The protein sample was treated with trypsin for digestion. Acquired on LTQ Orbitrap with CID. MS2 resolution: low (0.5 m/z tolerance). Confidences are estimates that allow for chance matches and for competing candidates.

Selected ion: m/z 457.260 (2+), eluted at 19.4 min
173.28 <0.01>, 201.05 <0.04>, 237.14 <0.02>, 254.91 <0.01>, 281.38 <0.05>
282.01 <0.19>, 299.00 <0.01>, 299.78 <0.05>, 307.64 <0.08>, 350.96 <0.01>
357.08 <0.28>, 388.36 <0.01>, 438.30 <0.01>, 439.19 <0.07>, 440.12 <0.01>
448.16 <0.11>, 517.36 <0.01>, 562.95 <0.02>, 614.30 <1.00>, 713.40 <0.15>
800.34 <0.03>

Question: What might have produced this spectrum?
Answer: LSVPENVR (secure)

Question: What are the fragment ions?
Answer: 201.05 [b2] | 282.01 [b3-H2O] | 307.64 [y5++] | 357.08 [y6++] | 448.16 [precursor-H2O++] | 614.30 [y5] | 713.40 [y6] | 800.34 [y7]

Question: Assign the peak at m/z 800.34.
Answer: The peak at m/z 800.34 comes from y7, that is, the last 7 residues (SVPENVR), charge 1+.